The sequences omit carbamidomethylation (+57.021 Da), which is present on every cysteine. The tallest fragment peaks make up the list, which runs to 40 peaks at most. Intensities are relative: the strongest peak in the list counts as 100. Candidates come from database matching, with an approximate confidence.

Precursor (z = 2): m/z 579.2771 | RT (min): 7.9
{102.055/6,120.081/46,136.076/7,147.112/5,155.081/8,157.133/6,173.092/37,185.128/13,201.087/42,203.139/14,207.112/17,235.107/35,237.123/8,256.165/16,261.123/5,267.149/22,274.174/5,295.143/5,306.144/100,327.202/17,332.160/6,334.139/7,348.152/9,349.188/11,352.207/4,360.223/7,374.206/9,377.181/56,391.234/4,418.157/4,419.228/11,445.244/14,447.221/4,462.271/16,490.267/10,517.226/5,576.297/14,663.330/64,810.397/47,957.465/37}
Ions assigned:
y1+	147.112
y3+	360.223
y5+	576.297
y6+	663.330
y7+	810.397
y8+	957.465
b2+	201.087
b3+	348.152
a2+	173.092
int FS-CO	207.112
int FS	235.107
int FF-CO	267.149
int FF	295.143
int SSEN	418.157
imm(E)	102.055
imm(F)	120.081
Putative peptide: AEFFSSENVK [high]
Molecular formula: C52H76N12O18
Precursor mass error: -0.4 ppm
Share of listed intensity explained: 53%
Cleavages seen: 6 of 9
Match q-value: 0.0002
Residues the ladder does not order: A1-E2, S6-E7, N8-V9

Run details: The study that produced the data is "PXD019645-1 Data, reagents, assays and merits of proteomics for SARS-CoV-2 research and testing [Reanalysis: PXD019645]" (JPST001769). Digest: trypsin. Spectra from Orbitrap Fusion Lumos.